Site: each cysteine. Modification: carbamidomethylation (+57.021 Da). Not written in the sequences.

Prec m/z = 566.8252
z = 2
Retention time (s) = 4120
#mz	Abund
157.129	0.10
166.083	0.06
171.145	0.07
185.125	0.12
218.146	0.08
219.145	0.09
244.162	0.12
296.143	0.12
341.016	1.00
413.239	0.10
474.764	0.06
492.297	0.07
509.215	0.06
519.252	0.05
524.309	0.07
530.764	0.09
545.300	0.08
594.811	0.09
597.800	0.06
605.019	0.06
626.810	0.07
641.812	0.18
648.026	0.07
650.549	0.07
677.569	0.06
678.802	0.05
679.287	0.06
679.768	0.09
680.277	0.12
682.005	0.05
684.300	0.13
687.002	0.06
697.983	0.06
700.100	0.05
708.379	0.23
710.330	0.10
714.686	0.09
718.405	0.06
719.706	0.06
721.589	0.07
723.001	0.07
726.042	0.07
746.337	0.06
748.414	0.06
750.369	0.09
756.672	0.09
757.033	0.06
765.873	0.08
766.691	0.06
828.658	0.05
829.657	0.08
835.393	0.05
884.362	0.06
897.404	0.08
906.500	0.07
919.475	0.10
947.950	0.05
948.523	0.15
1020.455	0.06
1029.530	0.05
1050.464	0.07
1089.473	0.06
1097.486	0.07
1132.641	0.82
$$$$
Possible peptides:
1. IAMVDLFVPK (confidence 90%)
Mass error: -0.3 ppm | Explained intensity: 9% | Source protein: DNA polymerase sliding clamp (pcn, A0A1N5T2P0) | Protein positions: 43-52 | Stretches of unproven order: I1-A2, M3-V4, D5-V8, P9-K10
Fragment assignments: 157.129 is a2, 185.125 is b2, 244.162 is y2, 474.764 is y8++, 718.405 is y6, 948.523 is y8

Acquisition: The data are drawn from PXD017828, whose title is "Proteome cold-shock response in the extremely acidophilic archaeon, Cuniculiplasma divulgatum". The sample was obtained from Cuniculiplasma divulgatum. Conditions of this sample: strain: S5 (JCM 30642T); material: cells; medium: modified DSMZ medium 88. The peptides result from digestion with trypsin.